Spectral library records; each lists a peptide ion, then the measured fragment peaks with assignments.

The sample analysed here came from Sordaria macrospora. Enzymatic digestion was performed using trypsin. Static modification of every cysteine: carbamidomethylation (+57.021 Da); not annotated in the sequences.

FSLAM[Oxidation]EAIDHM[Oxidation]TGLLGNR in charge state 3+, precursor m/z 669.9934
904.546	100
803.498	65
603.382	36
1051.611	34
702.450	28
1596.775	26 <y15-CH4SO>
831.393	20
207.113	18 <a2>
235.107	15 <b2>
799.393	14
175.119	12 <y1>
1313.660	12 <y12>
289.115	12
730.420	11 <y7>
950.506	11
330.180	10 <b3-H2O>
629.368	10 <y6>
767.395	10
1129.529	10 <y10>
763.878	10
855.933	10
408.187	10
234.123	9
346.184	9 <y3>
795.876	9
502.334	8
1065.540	8 <y10-CH4SO>
877.453	8 <y8>
436.182	8
173.128	8
722.351	7
459.266	7 <y4>
731.411	7
899.448	7
1165.645	7
813.450	6 <y8-CH4SO>
868.525	6
217.097	6 <b2-H2O>
1424.678	5
823.934	5
348.122	5 <int AM[Oxidation]E>
1249.664	5 <y12-CH4SO>
162.091	5
766.891	5
277.084	5
201.124	4
219.080	4
830.890	4 <y15^2+>
523.231	4
157.134	3
175.071	3
867.448	3
622.320	3
502.190	3
401.286	3
731.876	3
886.522	3
887.940	3
1014.525	3
992.451	3
301.840	3
1613.359	3
391.159	3
1015.508	3
Est. probability: 99%

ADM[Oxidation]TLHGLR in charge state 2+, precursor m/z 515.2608
482.283	100 <y4>
345.224	70 <y3>
696.412	59 <y6>
595.368	48 <y5>
110.072	35 <immonium H>
129.102	35
483.262	34 <parent-CH4SO^2+>
175.119	26 <y1>
779.441	26
251.150	24 <int LH>
223.155	23 <int LH-CO>
422.228	19 <y7^2+>
84.081	17
187.071	15 <b2>
390.228	15 <y7-CH4SO^2+>
447.743	14 <y8-CH4SO^2+>
830.497	13
479.742	13 <y8^2+>
417.144	13 <b4-H2O>
334.106	12 <b3>
474.256	11
141.066	11
159.076	11 <a2>
715.373	11
171.185	10
506.256	9 <parent-H2O^2+>
270.109	8 <b3-CH4SO>
585.284	8
263.070	7 <int DM[Oxidation]>
435.154	7 <b4>
892.483	7
241.644	7 <y4^2+>
413.223	7 <y7-H2O^2+>
901.525	7
415.752	6
339.705	6 <y6-H2O^2+>
778.417	6
634.374	6
136.076	6
465.255	6 <y4-NH3>
234.145	6
843.449	6 <y7>
828.451	5
353.146	5
129.055	5
196.962	5
147.113	5
147.065	5
197.128	5
288.203	5 <y2>
231.080	4
169.134	4
169.195	4
371.155	4 <b4-CH4SO>
348.712	4 <y6^2+>
72.081	4
130.086	4
200.139	4
678.406	3 <y6-H2O>
438.739	3
381.222	3
767.419	3
298.186	3 <y5^2+>
530.226	3 <b5-H2O>
Est. probability: 99%

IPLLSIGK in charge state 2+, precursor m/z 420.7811
364.239	100 <y7^2+>
86.097	81 <immonium L/I>
139.124	47
517.334	36 <y5>
183.149	34 <a2>
211.144	26 <b2>
630.418	24 <y6>
727.472	18 <y7>
404.251	13 <y4>
204.135	12 <y2>
129.102	8 <y1-H2O>
393.251	7
411.258	7 <int PLLS>
147.113	6 <y1>
324.228	6 <b3>
317.217	6 <y3>
84.081	5 <immonium K-NH3>
72.081	5
102.055	4
120.081	4
69.071	4
296.197	4 <int LLS-H2O>
186.124	4 <y2-H2O>
175.119	3
84.045	2
314.207	2 <int LLS>
74.061	2
130.087	2 <y1-NH3>
506.332	2 <b5-H2O>
322.187	2
338.184	1
225.098	1
126.463	1
199.180	1 <int LL-CO>
467.223	1
371.229	1 <int LSIG>
524.347	1 <b5>
227.176	1 <int LL>
187.107	1 <y2-NH3>
787.225	1
173.128	1
Est. probability: 99%